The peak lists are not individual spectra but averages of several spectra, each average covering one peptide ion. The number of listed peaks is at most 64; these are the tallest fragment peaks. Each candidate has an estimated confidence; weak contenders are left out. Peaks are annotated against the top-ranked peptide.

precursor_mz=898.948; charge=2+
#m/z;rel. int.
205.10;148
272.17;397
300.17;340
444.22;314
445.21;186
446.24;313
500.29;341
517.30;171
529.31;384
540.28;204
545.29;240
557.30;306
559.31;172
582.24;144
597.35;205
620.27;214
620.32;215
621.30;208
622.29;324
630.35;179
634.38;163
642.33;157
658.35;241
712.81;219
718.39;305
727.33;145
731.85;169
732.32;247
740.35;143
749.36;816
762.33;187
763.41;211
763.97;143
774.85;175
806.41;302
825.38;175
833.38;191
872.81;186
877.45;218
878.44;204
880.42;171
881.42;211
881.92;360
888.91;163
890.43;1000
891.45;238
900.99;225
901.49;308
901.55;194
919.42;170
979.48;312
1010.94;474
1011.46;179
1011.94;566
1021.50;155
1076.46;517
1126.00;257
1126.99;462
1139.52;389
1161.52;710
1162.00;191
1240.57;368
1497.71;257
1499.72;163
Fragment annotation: {"y5": 634.38, "y6 +E": 763.41, "y7 +D": 878.44, "y8 +T": 979.48, "y9 +C[Carbamidomethyl]": 1139.52, "y10 +T": 1240.57, "y13 +SGL": 1497.71, "y13++": 749.36, "b2 +WL": 300.17, "b4 +SG": 444.22, "b5 +L": 557.30, "b6 +T": 658.35, "b8 +C[Carbamidomethyl]T": 919.42, "y13-H2O++": 740.35, "a2": 272.17, "a5": 529.31, "a6": 630.35, "precursor-NH3++": 890.43}
Candidates, best first:
1. WLSGLTC[Carbamidomethyl]TDENFIIK (confidence 99%)
Stretches of unproven order: W1-L2, S3-G4, N11-K15

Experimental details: Sample species: Zea mays. For these spectra the fragmentation method was CID.